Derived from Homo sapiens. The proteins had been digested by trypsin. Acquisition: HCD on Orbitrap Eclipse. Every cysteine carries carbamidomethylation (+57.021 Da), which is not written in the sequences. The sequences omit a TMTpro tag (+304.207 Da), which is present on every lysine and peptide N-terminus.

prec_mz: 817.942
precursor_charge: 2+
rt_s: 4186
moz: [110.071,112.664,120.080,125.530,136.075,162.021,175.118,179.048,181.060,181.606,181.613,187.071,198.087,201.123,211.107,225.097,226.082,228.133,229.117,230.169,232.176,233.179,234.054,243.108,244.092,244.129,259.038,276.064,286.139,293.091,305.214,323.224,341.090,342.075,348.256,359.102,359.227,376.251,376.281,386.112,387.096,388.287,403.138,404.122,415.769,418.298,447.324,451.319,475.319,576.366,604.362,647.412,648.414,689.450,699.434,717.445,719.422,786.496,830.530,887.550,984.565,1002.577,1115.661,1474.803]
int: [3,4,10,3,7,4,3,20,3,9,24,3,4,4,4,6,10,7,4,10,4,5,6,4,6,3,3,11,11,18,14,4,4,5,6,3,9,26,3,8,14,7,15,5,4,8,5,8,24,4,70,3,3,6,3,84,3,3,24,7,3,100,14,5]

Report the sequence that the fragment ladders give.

The precursor at m/z 817.942, charge 2+, has a neutral mass of 1633.869 Da.

b series, reading in from the N-terminus, initial value a proton (1.007):
b1 376.251: +375.244 = A with the terminal +304.21
b2 475.319: +99.068 = V
b3 604.362: +129.043 = E
b4 717.445: +113.083 = L/I
b5 830.530: +113.085 = L/I
b6 887.550: +57.020 = G
b7 1002.577: +115.027 = D
b8 1115.661: +113.084 = L/I
Gap between the last b ion and the whole peptide (MH+, less water): 501.21 = an unread stretch

That gives AVELLGDL[501.21 Da]; these steps do not settle the rest. L = Leu or Ile.

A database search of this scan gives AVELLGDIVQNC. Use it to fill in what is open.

501.21 Da is VQNC(cam), whose residues add up to 501.201.
Peptide mass: 1633.867 Da (calculated).

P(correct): 99%
Fragment ions:
179.048 → y1
201.123 → internal-VE-CO
211.107 → internal-VE-H2O
228.133 → internal-VQ
229.117 → internal-VE
243.108 → internal-QN
276.064 → y2-NH3
286.139 → internal-LGD
293.091 → y2
305.214 → tag ion
348.256 → a1
376.251 → b1
403.138 → y3-H2O
404.122 → y3-NH3
447.324 → a2
475.319 → b2
576.366 → a3
604.362 → b3
689.450 → a4
699.434 → b4-H2O
717.445 → b4
830.530 → b5
887.550 → b6
984.565 → b7-H2O
1002.577 → b7
1115.661 → b8